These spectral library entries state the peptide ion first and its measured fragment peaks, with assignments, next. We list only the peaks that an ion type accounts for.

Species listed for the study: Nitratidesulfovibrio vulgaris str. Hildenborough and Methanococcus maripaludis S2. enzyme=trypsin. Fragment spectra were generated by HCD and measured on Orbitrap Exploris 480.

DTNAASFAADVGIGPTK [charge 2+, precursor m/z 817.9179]
120.081 ... 31 immonium F
129.103 ... 98 y1-H2O
331.125 ... 43 b3
402.164 ... 68 b4
402.237 ... 73 y4
572.342 ... 49 y6
671.412 ... 32 y7
786.436 ... 29 y8
857.475 ... 56 y9
928.507 ... 97 y10
1075.571 ... 61 y11
1162.612 ... 100 y12
1233.647 ... 49 y13
ID confidence: 90%

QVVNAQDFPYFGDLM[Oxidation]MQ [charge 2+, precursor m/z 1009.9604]
120.081 ... 40 immonium F
130.050 ... 20 y1-NH3
147.077 ... 70 y1
200.140 ... 32 a2
228.135 ... 31 b2
261.128 ... 21 LM[Oxidation] internal
278.118 ... 100 y2
279.086 ... 22 M[Oxidation]M internal
424.216 ... 28 b4-NH3
425.154 ... 47 y3
429.173 ... 19 NAQD internal
433.175 ... 35 GDLM[Oxidation] internal
441.248 ... 40 b4
495.256 ... 42 b5-NH3
512.287 ... 22 b5
580.244 ... 73 PYFGD internal
693.331 ... 22 PYFGDL internal
737.366 ... 18 b7-H2O
738.349 ... 24 b7-NH3
755.372 ... 27 b7
857.355 ... 24 y7
885.417 ... 37 b8-NH3
902.448 ... 49 b8
1053.475 ... 26 y9-CH4SO
1117.476 ... 59 y9
ID confidence: 98%